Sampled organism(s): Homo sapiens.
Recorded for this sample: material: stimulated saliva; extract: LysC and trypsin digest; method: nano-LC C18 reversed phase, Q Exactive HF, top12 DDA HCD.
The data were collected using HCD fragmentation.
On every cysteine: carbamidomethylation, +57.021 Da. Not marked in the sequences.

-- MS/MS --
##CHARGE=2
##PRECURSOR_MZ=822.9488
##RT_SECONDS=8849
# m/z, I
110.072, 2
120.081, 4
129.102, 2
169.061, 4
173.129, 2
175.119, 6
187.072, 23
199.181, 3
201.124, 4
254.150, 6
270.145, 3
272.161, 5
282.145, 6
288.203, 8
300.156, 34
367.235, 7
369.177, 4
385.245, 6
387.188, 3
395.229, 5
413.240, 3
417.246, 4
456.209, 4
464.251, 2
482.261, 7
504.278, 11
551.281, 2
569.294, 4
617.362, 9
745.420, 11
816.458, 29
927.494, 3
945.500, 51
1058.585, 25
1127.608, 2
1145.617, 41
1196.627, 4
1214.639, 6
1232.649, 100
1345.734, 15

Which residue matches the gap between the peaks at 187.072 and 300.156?
For a gap of 113.084, the match is leucine or isoleucine (L/I), with residue mass 113.084.

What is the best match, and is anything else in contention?
Q[+0.9840]GLISSIEAQLSELR (99%)

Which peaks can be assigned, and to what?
[(175.119, "y1"), (288.203, "y2"), (417.246, "y3"), (504.278, "y4"), (617.362, "y5"), (745.420, "y6"), (816.458, "y7"), (945.500, "y8"), (1058.585, "y9"), (1145.617, "y10"), (1232.649, "y11"), (1345.734, "y12"), (187.072, "b2"), (300.156, "b3"), (413.240, "b4"), (927.494, "y8-18"), (464.251, "y8-18(2+)"), (1127.608, "y10-18"), (1214.639, "y11-18"), (169.061, "b2-18"), (282.145, "b3-18"), (395.229, "b4-18"), (482.261, "b5-18"), (569.294, "b6-18"), (272.161, "a3"), (385.245, "a4"), (173.129, "int(IS-28)"), (201.124, "int(IS)")]

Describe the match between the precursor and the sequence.
Calculated m/z 822.9438 implies an error of +6.1 ppm.

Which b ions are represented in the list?
b2, b3 and b4.

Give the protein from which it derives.
Keratin, type I cytoskeletal 13 (KRT13, P13646), residues 364 to 378.